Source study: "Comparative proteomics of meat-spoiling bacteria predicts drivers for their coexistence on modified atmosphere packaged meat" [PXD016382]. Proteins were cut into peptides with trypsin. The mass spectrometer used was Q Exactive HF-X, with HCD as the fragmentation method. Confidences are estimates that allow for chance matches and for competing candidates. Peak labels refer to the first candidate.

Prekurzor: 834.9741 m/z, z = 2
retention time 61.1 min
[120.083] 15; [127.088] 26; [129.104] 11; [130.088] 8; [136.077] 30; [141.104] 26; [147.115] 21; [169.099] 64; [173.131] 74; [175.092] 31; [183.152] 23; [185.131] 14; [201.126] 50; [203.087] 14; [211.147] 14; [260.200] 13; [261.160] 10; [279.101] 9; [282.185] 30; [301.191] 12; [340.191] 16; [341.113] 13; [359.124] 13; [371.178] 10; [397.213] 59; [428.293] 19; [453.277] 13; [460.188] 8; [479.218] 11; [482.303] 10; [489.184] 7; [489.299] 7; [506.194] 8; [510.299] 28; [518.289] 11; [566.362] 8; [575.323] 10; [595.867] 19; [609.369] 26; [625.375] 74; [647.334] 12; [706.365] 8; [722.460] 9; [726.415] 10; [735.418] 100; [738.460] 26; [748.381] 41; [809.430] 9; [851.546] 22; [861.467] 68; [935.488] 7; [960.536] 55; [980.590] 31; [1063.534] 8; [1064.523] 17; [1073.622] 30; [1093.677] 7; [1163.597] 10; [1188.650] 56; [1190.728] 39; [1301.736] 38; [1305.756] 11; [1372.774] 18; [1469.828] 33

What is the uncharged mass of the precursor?
Multiplying (m/z − 1.00728) by 2 gives a neutral mass of 1667.934 Da.

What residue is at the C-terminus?
K (lysine).

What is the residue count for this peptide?
The peptide is 15 residues long.

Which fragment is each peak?
147.115 (y1 +K) | 301.191 (y3 +GP) | 625.375 (y6 +PQV) | 738.460 (y7 +L) | 851.546 (y8 +L) | 980.590 (y9 +E) | 1093.677 (y10 +I) | 1190.728 (y11 +P) | 595.867 (y11 2+) | 1305.756 (y12 +D) | 201.126 (b2 +SI) | 479.218 (b4 +YD) | 129.104 (y1-H2O) | 130.088 (y1-NH3) | 173.131 (a2) | 340.191 (int PIE) | 453.277 (int PIEL) | 566.362 (int PIELL) | 136.077 (imm(Y))

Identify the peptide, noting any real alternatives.
SIYDPIELLPQVGPK 99%
Probable co-eluting peptide: EDNFVEEVMSQVNK (2+), giving 261.160 (y2) | 359.124 (b3) | 506.194 (b4) | 575.323 (y5) | 706.365 (y6)